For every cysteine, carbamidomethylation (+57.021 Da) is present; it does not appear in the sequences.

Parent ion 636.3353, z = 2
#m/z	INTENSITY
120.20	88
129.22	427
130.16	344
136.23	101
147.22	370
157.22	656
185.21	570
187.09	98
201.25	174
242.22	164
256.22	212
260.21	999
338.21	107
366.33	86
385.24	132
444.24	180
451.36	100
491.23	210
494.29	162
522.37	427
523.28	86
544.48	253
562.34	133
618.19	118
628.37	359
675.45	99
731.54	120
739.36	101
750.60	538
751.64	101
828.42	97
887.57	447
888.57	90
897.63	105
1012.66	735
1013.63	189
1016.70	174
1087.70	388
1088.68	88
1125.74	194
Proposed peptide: ALAEHLDFDLK (prob. 0.99)
Modified residues: none; Elemental formula: C58H90N14O18; Calculated mass: 1270.6558 Da; Share of listed intensity explained: 75%; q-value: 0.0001; Source protein: UvrABC system protein A (uvrA, Q46577); Position in protein: 332-342; Species: Deinococcus radiodurans
Peak identities: imm F 120.20 | y1-H2O 129.22 | y1 147.22 | a2 157.22 | b2 185.21 | y2-H2O 242.22 | b3 256.22 | y2 260.21 | b4 385.24 | y7 2+ 444.24 | y4 or b5 522.37 | y9 2+ 544.48 | y6 750.60 | y6 M+1 751.64 | y7 887.57 | y7 M+1 888.57 | b8 897.63 | b9 1012.66 | b9 M+1 1013.63 | y8 1016.70 | y9 1087.70 | y9 M+1 1088.68 | b10 1125.74

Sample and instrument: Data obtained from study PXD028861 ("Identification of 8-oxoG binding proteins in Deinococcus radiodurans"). Taxonomy: Deinococcus radiodurans R1 = ATCC 13939 = DSM 20539. Experimental condition: strain: R1 (ATCC 13939); material: whole-cell lysate; genotype: wild type; treatment: 8-oxoG-modified RNA bait; medium: TGY; time: harvested at OD600 0.8; extract: RNA affinity pull-down eluate. Proteins were proteolysed with trypsin. Fragmentation type: HCD. MS2 resolution: low (0.5 m/z tolerance).